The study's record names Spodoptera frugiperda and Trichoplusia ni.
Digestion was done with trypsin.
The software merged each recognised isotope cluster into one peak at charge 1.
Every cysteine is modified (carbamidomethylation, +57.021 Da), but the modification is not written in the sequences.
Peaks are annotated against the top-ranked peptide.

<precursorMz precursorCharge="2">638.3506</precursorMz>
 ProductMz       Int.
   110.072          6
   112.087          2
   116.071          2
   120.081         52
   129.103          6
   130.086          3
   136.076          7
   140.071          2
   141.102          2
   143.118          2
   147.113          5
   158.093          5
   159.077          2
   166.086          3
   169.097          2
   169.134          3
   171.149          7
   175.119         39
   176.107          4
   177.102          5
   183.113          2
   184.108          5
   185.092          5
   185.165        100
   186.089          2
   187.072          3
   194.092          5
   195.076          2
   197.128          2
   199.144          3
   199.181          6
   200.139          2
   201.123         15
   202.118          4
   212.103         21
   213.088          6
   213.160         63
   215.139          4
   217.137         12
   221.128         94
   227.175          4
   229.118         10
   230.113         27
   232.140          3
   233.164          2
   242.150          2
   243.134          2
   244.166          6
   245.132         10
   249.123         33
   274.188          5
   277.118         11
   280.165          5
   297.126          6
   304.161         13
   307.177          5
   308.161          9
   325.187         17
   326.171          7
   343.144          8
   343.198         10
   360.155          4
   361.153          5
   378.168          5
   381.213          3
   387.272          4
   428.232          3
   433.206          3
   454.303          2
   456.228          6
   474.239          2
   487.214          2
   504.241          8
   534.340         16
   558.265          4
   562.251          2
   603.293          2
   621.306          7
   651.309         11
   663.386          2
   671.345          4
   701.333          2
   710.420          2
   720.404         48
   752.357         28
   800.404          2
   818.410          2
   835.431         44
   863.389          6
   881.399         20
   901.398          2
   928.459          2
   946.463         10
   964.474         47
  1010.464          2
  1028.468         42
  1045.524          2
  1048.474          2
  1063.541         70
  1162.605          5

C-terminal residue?
It is arginine (R).

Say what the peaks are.
112.09 (R-NH3 immonium), 120.08 (F immonium), 158.09 (y1-NH3+), 159.08 (int. GE-CO), 171.15 (int. VV-CO), 175.12 (y1+), 185.17 (a2+), 187.07 (int. GE), 199.14 (int. VV), 201.12 (int. VE-CO), 213.16 (b2+), 229.12 (int. VE), 249.12 (int. EF-CO), 274.19 (y2+), 277.12 (int. EF), 387.27 (y3+), 534.34 (y4+), 663.39 (y5+), 720.40 (y6+), 818.41 (y7-NH3+), 835.43 (y7+), 946.46 (y8-H2O+), 964.47 (y8+), 1045.52 (y9-H2O+), 1063.54 (y9+), 1162.61 (y10+)

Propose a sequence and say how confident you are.
LVVEDGEFLVR - 99%

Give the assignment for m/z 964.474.
The identity of the m/z 964.474 peak is y8+: the last 8 residues (EDGEFLVR), charge 1+.